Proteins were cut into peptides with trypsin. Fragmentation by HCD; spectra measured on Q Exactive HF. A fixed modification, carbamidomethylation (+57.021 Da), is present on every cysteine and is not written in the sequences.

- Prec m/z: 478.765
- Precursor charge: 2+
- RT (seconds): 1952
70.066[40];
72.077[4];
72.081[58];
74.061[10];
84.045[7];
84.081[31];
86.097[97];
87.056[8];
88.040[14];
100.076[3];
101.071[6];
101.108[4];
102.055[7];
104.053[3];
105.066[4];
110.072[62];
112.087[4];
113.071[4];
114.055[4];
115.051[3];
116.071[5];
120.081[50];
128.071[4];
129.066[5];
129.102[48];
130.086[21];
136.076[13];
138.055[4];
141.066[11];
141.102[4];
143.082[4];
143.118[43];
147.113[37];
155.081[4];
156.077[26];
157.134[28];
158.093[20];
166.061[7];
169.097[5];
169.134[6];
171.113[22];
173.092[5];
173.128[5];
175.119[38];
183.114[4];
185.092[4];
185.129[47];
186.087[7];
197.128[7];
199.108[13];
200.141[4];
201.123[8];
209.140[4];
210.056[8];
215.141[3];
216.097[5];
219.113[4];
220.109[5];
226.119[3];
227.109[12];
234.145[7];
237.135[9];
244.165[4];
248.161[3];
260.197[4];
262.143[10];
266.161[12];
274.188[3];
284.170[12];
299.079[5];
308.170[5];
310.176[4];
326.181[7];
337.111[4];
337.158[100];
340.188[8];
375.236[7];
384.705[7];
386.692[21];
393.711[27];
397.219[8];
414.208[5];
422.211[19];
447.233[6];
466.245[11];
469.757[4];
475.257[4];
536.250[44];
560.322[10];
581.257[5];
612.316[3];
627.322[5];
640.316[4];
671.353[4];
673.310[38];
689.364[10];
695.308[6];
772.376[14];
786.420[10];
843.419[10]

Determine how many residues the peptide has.
Peptide length = 8 residues.

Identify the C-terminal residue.
Lysine [K].

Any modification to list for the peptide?
No, there is none to report.

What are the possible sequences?
VAPELYHK, 0.99

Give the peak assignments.
70.066 P immonium, 72.081 V immonium, 84.045 E-H2O immonium, 84.081 K-NH3 immonium, 86.097 L/I immonium, 101.108 K immonium, 102.055 E immonium, 110.072 H immonium, 129.102 y1-H2O, 130.086 y1-NH3, 136.076 Y immonium, 143.118 a2, 147.113 y1, 171.113 b2, 266.161 y2-H2O, 284.170 y2, 340.188 internal PEL, 384.705 y6-H2O 2+, 393.711 y6 2+, 447.233 y3, 469.757 parent-H2O 2+, 560.322 y4, 671.353 y5-H2O, 689.364 y5, 786.420 y6

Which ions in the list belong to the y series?
y1, y2, y3, y4, y5 and y6.

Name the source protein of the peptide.
Lysine--tRNA ligase (kars-1, Q22099, Caenorhabditis elegans), residues 277 to 284.